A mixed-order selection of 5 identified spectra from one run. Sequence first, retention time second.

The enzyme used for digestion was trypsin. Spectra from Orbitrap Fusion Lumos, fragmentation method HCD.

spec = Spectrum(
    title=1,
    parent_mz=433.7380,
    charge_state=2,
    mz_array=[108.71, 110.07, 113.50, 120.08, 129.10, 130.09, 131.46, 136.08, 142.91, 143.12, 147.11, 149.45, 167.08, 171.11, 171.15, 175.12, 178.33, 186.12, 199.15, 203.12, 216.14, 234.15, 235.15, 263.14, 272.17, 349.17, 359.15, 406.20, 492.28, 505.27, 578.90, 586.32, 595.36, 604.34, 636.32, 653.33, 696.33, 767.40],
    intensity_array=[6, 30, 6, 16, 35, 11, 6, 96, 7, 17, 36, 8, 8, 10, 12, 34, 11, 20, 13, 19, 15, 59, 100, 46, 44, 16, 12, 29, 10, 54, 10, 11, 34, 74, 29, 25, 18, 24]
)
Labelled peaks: 147.11 y1; 234.15 y2; 349.17 y3; 406.20 y4; 505.27 y5; 604.34 y6; 767.40 y7; 263.14 b2; 129.10 y1-H2O; 130.09 y1-NH3; 216.14 y2-H2O; 586.32 y6-H2O; 235.15 a2; 171.15 internal VV-CO; 199.15 internal VV; 136.08 imm(Y)
First choice: VYVVGDSK (firm)
RT (min): 27.7

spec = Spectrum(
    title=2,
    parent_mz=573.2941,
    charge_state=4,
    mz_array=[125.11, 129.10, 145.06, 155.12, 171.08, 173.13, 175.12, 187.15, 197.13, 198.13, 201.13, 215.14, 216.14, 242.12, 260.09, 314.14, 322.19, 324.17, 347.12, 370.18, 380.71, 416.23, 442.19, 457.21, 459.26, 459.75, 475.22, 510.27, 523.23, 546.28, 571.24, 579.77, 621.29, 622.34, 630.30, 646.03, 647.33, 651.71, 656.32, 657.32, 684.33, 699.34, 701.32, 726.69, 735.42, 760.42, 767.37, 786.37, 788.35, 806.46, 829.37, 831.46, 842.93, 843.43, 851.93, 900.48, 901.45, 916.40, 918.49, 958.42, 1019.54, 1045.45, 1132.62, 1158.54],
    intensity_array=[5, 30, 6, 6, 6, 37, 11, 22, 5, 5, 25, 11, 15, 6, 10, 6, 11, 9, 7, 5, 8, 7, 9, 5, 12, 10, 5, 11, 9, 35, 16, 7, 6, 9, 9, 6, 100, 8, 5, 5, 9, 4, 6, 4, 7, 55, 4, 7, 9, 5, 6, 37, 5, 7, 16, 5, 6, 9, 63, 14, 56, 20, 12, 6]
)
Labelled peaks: 175.12 y1; 322.19 y2; 459.26 y3; 546.28 y4; 647.33 y5; 324.17 y5++; 760.42 y6; 380.71 y6++; 831.46 y7; 416.23 y7++; 918.49 y8; 459.75 y8++; 1019.54 y9; 510.27 y9++; 1132.62 y10; 851.93 y15++; 201.13 b2; 1158.54 b11; 579.77 b11++; 630.30 y5-NH3; 900.48 y8-H2O; 842.93 y15-H2O++; 843.43 y15-NH3++; 173.13 a2; 145.06 internal SG; 187.15 internal LT-CO; 197.13 internal LT-H2O; 198.13 internal SK-H2O; 215.14 internal LT; 216.14 internal SK; 260.09 internal SGD; 314.14 internal PTD; 347.12 internal SGDS; 571.24 internal PTDQE; 684.33 internal PTDQEL
First choice: LSGDSKPTDQELTSAITSHFR (firm)
RT (min): 55.5

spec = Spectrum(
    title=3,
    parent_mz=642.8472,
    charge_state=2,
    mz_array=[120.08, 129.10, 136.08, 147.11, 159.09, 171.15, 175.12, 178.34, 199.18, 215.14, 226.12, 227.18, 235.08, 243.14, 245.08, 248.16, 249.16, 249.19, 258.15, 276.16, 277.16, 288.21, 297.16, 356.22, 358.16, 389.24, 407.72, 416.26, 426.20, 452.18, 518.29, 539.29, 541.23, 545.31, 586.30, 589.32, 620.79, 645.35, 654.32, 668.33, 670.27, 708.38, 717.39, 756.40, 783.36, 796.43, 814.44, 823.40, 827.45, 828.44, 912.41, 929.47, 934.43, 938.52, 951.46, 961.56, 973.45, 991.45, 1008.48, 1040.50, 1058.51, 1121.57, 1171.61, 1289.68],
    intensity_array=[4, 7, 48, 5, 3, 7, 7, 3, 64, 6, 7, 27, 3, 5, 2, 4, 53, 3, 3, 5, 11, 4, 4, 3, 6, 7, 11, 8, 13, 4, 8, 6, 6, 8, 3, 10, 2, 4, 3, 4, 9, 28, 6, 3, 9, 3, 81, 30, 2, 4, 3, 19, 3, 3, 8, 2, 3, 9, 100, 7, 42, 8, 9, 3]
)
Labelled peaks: 147.11 y1; 276.16 y2; 389.24 y3; 518.29 y4; 589.32 y5; 814.44 y7; 407.72 y7++; 929.47 y8; 1058.51 y9; 586.30 y10++; 227.18 b2; 356.22 b3; 129.10 y1-H2O; 258.15 y2-H2O; 796.43 y7-H2O; 1040.50 y9-H2O; 199.18 a2; 297.16 internal PQA; 358.16 internal LED; 426.20 internal PQAE; 539.29 internal PQAEI; 668.33 internal PQAEIE
First choice: LLEDPQAEIEK (good)
Probably co-isolated: YLGQDYEQLR [z=2] - 175.12 y1; 277.16 b2; 288.21 y2; 545.31 y4; 708.38 y5; 823.40 y6; 951.46 y7; 1008.48 y8; 1121.57 y9
RT (min): 50.6

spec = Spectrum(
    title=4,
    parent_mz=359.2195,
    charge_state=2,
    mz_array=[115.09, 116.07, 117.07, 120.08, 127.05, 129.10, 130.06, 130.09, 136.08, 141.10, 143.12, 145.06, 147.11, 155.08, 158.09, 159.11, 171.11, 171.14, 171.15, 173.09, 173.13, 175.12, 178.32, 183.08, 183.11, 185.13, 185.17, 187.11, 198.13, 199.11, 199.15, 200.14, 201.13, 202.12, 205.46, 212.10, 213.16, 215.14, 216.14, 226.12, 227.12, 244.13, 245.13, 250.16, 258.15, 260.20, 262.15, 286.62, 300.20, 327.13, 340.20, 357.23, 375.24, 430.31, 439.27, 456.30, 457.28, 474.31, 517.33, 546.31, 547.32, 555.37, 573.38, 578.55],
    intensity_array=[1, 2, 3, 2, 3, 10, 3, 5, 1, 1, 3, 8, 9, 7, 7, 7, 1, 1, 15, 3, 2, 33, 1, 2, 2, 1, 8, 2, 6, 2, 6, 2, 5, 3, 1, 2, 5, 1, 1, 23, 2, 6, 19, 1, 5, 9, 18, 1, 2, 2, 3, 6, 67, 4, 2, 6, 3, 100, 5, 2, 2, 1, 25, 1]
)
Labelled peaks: 175.12 y1; 262.15 y2; 375.24 y3; 474.31 y4; 573.38 y5; 145.06 b2; 244.13 b3; 158.09 y1-NH3; 245.13 y2-NH3; 357.23 y3-H2O; 456.30 y4-H2O; 457.28 y4-NH3; 555.37 y5-H2O; 127.05 b2-H2O; 226.12 b3-H2O; 117.07 a2; 216.14 a3; 159.11 internal SV-CO; 171.15 internal VV-CO; 173.13 internal LS-CO; 183.11 internal LS-H2O; 185.17 internal VL-CO; 187.11 internal SV; 199.15 internal VV; 201.13 internal LS; 213.16 internal VL; 300.20 internal VLS
First choice: GSVVLSR (firm)
RT (min): 24.7

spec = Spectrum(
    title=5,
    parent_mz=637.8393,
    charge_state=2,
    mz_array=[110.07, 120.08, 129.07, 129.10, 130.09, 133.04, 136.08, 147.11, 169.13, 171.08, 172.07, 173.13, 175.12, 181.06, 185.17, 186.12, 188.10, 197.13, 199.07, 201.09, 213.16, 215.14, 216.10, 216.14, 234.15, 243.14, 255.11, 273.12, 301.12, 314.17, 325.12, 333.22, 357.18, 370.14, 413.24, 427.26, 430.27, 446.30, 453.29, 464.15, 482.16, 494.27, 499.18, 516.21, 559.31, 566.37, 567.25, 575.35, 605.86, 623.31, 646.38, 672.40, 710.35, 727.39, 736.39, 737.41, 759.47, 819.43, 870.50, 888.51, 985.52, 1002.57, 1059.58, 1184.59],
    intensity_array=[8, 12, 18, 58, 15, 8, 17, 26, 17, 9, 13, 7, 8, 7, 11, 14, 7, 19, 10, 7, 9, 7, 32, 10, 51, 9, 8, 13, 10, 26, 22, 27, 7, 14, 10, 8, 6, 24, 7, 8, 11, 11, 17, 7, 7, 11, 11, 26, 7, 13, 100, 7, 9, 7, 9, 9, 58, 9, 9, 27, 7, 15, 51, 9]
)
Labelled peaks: 147.11 y1; 234.15 y2; 333.22 y3; 446.30 y4; 575.35 y5; 646.38 y6; 759.47 y7; 888.51 y8; 1059.58 y10; 216.10 b2; 273.12 b3; 516.21 b5; 129.10 y1-H2O; 130.09 y1-NH3; 216.14 y2-H2O; 870.50 y8-H2O; 985.52 y9-NH3; 199.07 b2-NH3; 255.11 b3-H2O; 370.14 b4-NH3; 499.18 b5-NH3; 188.10 a2; 172.07 internal NG; 185.17 internal LV-CO; 201.09 internal AE; 213.16 internal LV; 215.14 internal EI-CO; 243.14 internal EI; 301.12 internal GNE; 314.17 internal EIA; 357.18 internal NEI; 413.24 internal AELV; 427.26 internal IAEL
First choice: TNGNEIAELVSK (firm)
RT (min): 54.9